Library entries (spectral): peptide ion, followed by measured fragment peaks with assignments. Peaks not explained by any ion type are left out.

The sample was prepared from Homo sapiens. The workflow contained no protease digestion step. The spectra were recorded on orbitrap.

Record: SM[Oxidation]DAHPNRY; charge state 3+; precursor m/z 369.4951
110.072	316 H immonium
136.076	41 Y immonium
171.076	41 b2-CH4SO
181.109	20 int. AH-CO
209.104	51 int. AH
235.075	22 b2
263.069	19 int. M[Oxidation]D
324.130	75 int. DAH
334.108	18 int. M[Oxidation]DA
350.101	21 b3
435.197	18 y3-NH3
452.224	130 y3
532.249	25 y4-NH3
549.279	1000 y4
686.337	142 y5
757.367	48 y6
872.400	106 y7
955.438	45 y8-CH4SO
1019.432	34 y8
1106.466	115 precursor
How sure: firm, 99%

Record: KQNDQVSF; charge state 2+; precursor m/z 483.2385
72.082	880 V immonium
84.045	268 Q-NH3 immonium
84.081	315 K-NH3 immonium
101.071	244 Q immonium
120.081	658 F immonium
166.086	1000 y1
235.107	102 y2-H2O
253.118	656 y2
358.135	114 int. QND
486.234	138 b4
597.263	170 b5-NH3
614.288	321 b5
685.357	121 a6
696.329	116 b6-NH3
713.352	235 b6
How sure: firm, 99%

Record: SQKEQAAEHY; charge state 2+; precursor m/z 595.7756
84.081	373 K-NH3 immonium
102.056	92 E immonium
110.071	945 H immonium
216.098	376 b2
319.139	637 y2
448.182	98 y3
473.234	157 b4
519.222	140 y4
587.259	101 precursor-NH3^2+
590.255	108 y5
700.303	157 y6-H2O
718.315	167 y6
847.353	667 y7
975.450	1000 y8
How sure: firm, 99%